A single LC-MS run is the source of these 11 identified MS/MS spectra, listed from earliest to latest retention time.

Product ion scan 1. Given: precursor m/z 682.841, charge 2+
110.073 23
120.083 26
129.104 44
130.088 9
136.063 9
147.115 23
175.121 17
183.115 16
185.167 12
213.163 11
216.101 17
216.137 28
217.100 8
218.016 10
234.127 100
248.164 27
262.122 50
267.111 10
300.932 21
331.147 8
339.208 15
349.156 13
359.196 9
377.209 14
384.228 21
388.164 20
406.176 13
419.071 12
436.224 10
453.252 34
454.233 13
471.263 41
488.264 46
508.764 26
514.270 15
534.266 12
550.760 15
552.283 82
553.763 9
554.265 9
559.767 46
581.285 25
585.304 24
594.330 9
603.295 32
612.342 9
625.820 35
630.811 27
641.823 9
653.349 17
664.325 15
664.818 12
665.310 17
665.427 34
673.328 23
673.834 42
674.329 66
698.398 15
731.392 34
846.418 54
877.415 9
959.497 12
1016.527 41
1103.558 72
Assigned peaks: 175.121: y1 +R, 488.264: y4 +AQN, 603.295: y5 +D, 731.392: y6 +K, 846.418: y7 +D, 959.497: y8 +I, 1016.527: y9 +G, 508.764: y9(2+), 1103.558: y10 +S, 552.283: y10(2+), 625.820: y11(2+) +F, 262.122: b2 +NF, 349.156: b3 +S, 406.176: b4 +G, 877.415: b8, 331.147: b3-H2O, 388.164: b4-H2O, 234.127: a2, 673.834: precursor-H2O(2+), 674.329: precursor-NH3(2+), 120.083: Imm-F
Ranking:
- NFSGIDKDAQNR - near certain, 99%
Mods: none
Source protein: Cytosine-specific methyltransferase (MX635_10185, A0AAW8RAS8)
Measured neutral mass: 1363.667 Da

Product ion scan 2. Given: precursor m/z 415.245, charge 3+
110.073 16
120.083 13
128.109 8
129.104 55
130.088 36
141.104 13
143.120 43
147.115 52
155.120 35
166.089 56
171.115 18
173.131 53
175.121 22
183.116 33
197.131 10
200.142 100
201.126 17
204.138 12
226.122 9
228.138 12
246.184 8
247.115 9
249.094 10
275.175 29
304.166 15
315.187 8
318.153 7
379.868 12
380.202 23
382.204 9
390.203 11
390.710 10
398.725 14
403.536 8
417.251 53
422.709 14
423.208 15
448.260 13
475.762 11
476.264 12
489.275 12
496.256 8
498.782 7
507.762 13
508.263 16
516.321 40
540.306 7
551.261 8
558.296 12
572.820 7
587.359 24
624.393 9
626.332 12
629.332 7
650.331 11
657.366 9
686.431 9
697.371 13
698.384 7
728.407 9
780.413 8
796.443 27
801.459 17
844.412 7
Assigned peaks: 175.121: y1 +R, 304.166: y2 +E, 417.251: y3 +L, 516.321: y4 +V, 587.359: y5 +A, 686.431: y6 +V, 801.459: y7 +D, 201.126: b2 +VT, 558.296: b5 +NKD, 657.366: b6 +V, 728.407: b7 +A, 183.116: b2-H2O, 173.131: a2
Ranking:
- VTNKDVAVLER - near certain, 99%
Mods: none
Measured neutral mass: 1242.713 Da
Probable co-eluting peptide: NIGIM[+15.9949]AHVDAGK, 3+, precursor 414.55. Ions: 147.115: y1, 204.138: y2, 228.138: b2, 275.175: y3, 390.203: y4, 489.275: y5, 626.332: y6, 697.371: y7, 844.412: y8

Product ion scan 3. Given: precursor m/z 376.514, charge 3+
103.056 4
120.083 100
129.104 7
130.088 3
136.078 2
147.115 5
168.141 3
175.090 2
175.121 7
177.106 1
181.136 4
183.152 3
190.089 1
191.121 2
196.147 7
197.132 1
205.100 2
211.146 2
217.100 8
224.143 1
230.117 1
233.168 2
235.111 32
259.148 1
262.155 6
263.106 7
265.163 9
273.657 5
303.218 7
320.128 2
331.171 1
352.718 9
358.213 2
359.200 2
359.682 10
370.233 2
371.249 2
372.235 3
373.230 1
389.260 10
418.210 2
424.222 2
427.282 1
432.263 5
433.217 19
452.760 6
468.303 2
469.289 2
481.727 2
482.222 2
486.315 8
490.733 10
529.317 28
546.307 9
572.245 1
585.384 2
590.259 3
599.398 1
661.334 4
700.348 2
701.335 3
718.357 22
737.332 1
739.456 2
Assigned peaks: 147.115: y1 +K, 432.263: y3 +RE, 546.307: y4 +N, 273.657: y4(2+), 661.334: y5 +D, 331.171: y5(2+), 718.357: y6 +G, 359.682: y6(2+), 433.217: y7(2+) +F, 490.733: y8(2+) +D, 263.106: b2 +FD, 129.104: y1-H2O, 130.088: y1-NH3, 700.348: y6-H2O, 701.335: y6-NH3, 481.727: y8-H2O(2+), 482.222: y8-NH3(2+), 235.111: a2, 177.106: int FG-CO, 205.100: int FG, 320.128: int DFG, 120.083: Imm-F
Ranking:
- FDFGDNREK - near certain, 99%
Mods: none
Source protein: UPF0297 protein CKN69_11375 (CKN69_11375, A0A2R8A0Z0)
Measured neutral mass: 1126.520 Da
Probable co-eluting peptide: KFIPIPEKR, 3+, precursor 376.57. Ions: 175.121: y1, 303.218: y2, 389.260: b3, 486.315: b4, 529.317: y4, 599.398: b5, 739.456: y6

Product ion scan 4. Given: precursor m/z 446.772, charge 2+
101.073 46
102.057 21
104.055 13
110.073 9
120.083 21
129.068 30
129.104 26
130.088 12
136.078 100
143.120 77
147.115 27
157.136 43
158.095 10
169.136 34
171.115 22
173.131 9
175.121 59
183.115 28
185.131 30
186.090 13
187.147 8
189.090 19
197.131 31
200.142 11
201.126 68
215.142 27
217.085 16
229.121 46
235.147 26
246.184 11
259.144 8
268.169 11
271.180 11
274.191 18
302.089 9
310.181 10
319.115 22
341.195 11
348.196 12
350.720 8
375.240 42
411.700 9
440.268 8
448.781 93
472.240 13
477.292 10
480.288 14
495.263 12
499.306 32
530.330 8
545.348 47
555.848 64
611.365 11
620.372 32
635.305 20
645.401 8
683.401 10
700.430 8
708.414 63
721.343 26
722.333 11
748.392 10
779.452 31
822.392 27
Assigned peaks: 175.121: y1 +R, 545.348: y5, 708.414: y6 +Y, 779.452: y7 +A, 185.131: b2 +LA, 348.196: b3 +Y, 158.095: y1-NH3, 259.144: y2-NH3, 157.136: a2, 136.078: Imm-Y
Ranking:
- LAYVGITR - very likely, 90%
Mods: none
Measured neutral mass: 891.529 Da

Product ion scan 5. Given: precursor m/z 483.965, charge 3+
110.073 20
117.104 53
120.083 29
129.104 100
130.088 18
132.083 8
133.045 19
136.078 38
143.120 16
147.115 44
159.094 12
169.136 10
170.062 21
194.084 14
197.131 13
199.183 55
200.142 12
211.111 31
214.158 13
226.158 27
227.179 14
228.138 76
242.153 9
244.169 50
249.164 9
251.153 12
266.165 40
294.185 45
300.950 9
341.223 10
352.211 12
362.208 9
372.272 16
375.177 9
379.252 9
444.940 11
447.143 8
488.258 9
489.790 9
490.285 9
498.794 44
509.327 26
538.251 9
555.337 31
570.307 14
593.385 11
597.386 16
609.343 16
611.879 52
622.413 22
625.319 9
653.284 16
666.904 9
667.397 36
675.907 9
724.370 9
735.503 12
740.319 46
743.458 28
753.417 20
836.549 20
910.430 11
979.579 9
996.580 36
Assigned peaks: 147.115: y1 +K, 244.169: y2 +P, 509.327: y4 +HK, 622.413: y5 +I, 735.503: y6 +L, 836.549: y7 +T, 996.580: y8 +C[+57.0215], 498.794: y8(2+), 555.337: y9(2+) +I, 611.879: y10(2+) +L, 675.907: y11(2+) +Q, 228.138: b2 +VQ, 341.223: b3 +L, 129.104: y1-H2O, 130.088: y1-NH3, 226.158: y2-H2O, 489.790: y8-H2O(2+), 490.285: y8-NH3(2+), 666.904: y11-H2O(2+), 667.397: y11-NH3(2+), 211.111: b2-NH3, 200.142: a2, 375.177: int IC[+57.0215]T, 379.252: int IHK, 488.258: int LIC[+57.0215]T, 110.073: Imm-H, 133.045: Imm-C(cam)
Ranking:
- VQLIC[+57.0215]TLIHKPK - near certain, 99%
Mods: carbamidomethylation on C5
Measured neutral mass: 1448.873 Da

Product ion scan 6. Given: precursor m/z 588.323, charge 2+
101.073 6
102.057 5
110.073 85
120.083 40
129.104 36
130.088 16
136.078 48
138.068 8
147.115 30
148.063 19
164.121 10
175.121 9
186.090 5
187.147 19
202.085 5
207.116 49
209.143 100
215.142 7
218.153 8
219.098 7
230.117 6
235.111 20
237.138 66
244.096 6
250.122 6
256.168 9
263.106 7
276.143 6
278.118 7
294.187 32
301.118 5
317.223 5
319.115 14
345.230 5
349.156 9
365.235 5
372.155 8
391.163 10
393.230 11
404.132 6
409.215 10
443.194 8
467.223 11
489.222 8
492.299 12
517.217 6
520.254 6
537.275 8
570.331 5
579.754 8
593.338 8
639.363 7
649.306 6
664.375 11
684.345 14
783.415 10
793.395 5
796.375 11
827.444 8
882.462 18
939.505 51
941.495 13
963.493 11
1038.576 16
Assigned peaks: 147.115: y1 +K, 294.187: y2 +F, 409.215: y3 +D, 537.275: y4 +Q, 684.345: y5 +F, 783.415: y6 +V, 939.505: y8 +GV, 1038.576: y9 +V, 237.138: b2 +HV, 393.230: b4 +GV, 492.299: b5 +V, 882.462: b8 +FQD, 129.104: y1-H2O, 130.088: y1-NH3, 209.143: a2, 365.235: a4, 244.096: int QD, 256.168: int VGV, 263.106: int DF, 101.073: Imm-Q, 110.073: Imm-H, 120.083: Imm-F
Ranking:
- HVGVVFQDFK - near certain, 99%
Mods: none
Measured neutral mass: 1174.631 Da
Probable co-eluting peptide: AYNYAFEVAK, 2+, precursor 588.30. Ions: 218.153: y2, 235.111: b2, 317.223: y3, 349.156: b3, 593.338: y5, 664.375: y6, 827.444: y7

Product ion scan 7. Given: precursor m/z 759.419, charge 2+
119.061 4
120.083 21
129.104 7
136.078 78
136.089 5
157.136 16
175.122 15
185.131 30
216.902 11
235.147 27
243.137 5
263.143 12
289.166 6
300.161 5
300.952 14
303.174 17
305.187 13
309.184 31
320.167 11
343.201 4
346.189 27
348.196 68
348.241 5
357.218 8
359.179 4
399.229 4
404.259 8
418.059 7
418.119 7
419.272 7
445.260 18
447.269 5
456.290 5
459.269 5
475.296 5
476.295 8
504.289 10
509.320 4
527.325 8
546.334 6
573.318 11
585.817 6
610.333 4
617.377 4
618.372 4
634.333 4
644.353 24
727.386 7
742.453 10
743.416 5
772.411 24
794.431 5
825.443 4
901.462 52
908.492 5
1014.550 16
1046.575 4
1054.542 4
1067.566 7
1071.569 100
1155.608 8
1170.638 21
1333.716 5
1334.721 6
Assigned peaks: 175.122: y1 +R, 289.166: y2 +N, 346.189: y3 +G, 445.260: y4 +V, 573.318: y5 +Q, 644.353: y6 +A, 772.411: y7 +Q, 901.462: y8 +E, 1014.550: y9 +I, 1071.569: y10 +G, 1170.638: y11 +V, 585.817: y11(2+), 1333.716: y12 +Y, 185.131: b2 +AL, 348.196: b3 +Y, 447.269: b4 +V, 504.289: b5 +G, 617.377: b6 +I, 1054.542: y10-NH3, 157.136: a2, 419.272: a4, 476.295: a5, 235.147: int YV-CO, 243.137: int IE, 263.143: int YV, 300.161: int GIE, 320.167: int YVG, 399.229: int VGIE, 136.078: Imm-Y, 1334.721: y12 iso1
Ranking:
- ALYVGIEQAQVGNR - near certain, 99%
Mods: none
Source protein: Methionine aminopeptidase (map, A0AAW8R774)
Measured neutral mass: 1516.823 Da

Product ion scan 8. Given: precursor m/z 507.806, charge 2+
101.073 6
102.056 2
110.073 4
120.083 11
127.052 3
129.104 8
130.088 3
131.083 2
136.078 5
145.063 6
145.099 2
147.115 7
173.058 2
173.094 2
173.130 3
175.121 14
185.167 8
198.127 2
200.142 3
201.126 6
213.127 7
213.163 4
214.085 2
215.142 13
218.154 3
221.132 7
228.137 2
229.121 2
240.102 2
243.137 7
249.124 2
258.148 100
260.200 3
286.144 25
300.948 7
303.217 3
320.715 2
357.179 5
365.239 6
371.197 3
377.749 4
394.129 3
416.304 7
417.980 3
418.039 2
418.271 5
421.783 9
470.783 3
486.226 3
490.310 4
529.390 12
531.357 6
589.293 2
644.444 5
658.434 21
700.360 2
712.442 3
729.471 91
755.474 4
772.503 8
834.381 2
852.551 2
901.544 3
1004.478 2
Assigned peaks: 175.121: y1 +R, 416.304: y3 +KI, 529.390: y4 +I, 658.434: y5 +E, 357.179: b4, 486.226: b5 +E, 320.715: y5-H2O(2+), 102.056: Imm-E
Ranking:
- LAGDEIKIR - very likely, 90%
Mods: none
Source protein: Helix-turn-helix domain-containing protein (MX635_00415, A0AAW8R600)
Measured neutral mass: 1013.597 Da

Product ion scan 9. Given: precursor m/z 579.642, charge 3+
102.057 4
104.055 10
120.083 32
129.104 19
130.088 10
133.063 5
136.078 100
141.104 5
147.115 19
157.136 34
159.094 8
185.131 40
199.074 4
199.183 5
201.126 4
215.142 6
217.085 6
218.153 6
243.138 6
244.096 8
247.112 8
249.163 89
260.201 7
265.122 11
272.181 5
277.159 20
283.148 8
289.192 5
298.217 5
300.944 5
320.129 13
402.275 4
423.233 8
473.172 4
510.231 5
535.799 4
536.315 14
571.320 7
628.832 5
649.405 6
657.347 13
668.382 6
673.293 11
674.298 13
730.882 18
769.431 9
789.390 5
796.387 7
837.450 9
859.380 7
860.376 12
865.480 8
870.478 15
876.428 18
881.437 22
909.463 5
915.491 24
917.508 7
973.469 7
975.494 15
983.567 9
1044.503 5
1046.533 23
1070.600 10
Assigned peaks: 147.115: y1 +K, 218.153: y2 +A, 289.192: y3 +A, 402.275: y4 +L, 668.382: y6 +HE, 769.431: y7 +T, 870.478: y8 +T, 983.567: y9 +L, 1070.600: y10 +S, 535.799: y10(2+), 571.320: y11(2+) +A, 628.832: y12(2+) +D, 657.347: y13(2+) +G, 730.882: y14(2+) +F, 277.159: b2 +LY, 129.104: y1-H2O, 130.088: y1-NH3, 201.126: y2-NH3, 249.163: a2, 215.142: int LT, 243.138: int EL, 244.096: int GDA, 320.129: int FGD, 102.057: Imm-E, 120.083: Imm-F, 136.078: Imm-Y
Ranking:
- LYFGDASLTTHELAAK - near certain, 99%
Mods: none
Source protein: Nuclease SbcCD subunit D (sbcD, A0A2R7ZZT4)
Measured neutral mass: 1735.904 Da
Probable co-eluting peptide: LALWYSEM[+15.9949]K, 2+, precursor 578.80. Ions: 185.131: b2, 298.217: b3, 510.231: y4, 673.293: y5, 859.380: y6

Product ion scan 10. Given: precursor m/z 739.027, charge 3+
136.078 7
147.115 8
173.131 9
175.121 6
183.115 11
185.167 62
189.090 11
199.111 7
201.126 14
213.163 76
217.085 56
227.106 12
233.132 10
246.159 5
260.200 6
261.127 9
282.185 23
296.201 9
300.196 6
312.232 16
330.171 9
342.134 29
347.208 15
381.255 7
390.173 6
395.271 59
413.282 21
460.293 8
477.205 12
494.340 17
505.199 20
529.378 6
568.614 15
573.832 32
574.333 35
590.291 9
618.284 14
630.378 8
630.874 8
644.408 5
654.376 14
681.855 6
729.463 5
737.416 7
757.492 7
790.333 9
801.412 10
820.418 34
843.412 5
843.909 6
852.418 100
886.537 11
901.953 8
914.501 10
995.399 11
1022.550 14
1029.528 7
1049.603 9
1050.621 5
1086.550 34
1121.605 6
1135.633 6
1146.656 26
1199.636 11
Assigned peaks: 147.115: y1 +K, 260.200: y2 +I, 729.463: y6, 1121.605: y9 +NDY, 995.399: b8, 136.078: Imm-Y
Ranking:
- MRGYDQDEVNDYLDQIIK - very likely, 90%
Mods: none
Measured neutral mass: 2214.059 Da
Probable co-eluting peptide: SELPYEIDGIVIK, 2+, precursor 738.41. Ions: 217.085: b2, 330.171: b3, 529.378: y5, 590.291: b5, 644.408: y6, 757.492: y7, 886.537: y8, 1049.603: y9, 1146.656: y10

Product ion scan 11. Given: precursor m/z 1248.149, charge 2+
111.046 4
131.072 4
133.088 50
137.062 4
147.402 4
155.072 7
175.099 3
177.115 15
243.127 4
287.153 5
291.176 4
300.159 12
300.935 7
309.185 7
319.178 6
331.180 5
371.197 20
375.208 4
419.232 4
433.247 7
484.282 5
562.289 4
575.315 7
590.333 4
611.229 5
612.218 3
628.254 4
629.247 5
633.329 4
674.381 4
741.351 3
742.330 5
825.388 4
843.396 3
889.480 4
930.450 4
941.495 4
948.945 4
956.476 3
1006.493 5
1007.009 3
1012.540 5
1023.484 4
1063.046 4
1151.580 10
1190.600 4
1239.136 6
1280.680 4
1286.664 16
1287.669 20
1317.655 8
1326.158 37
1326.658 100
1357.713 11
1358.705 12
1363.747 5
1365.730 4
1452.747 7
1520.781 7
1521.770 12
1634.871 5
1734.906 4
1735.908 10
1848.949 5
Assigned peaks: 433.247: y4, 562.289: y5 +E, 633.329: y6 +A, 1023.484: y9 +ENF, 1151.580: y10 +K, 1452.747: y13 +STI, 1063.046: y19(2+), 300.159: b3 +DLA, 371.197: b4 +A, 484.282: b5 +I, 930.450: b9, 1239.136: precursor-H2O(2+)
Ranking:
- DLAAISTEELSTIKENFAEGTQK - near certain, 99%
Mods: none
Measured neutral mass: 2494.283 Da

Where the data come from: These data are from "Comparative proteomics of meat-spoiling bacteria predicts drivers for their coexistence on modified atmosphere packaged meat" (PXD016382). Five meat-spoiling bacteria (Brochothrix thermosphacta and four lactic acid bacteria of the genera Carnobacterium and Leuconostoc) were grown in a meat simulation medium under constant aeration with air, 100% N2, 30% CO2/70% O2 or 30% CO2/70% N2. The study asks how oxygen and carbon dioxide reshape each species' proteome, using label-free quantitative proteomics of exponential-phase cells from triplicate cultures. Experimental condition: material: bacterial cells; medium: meat simulation medium; time: exponential growth phase. The peptides result from digestion with trypsin. The spectra come from Q Exactive HF-X, and fragmentation was by HCD.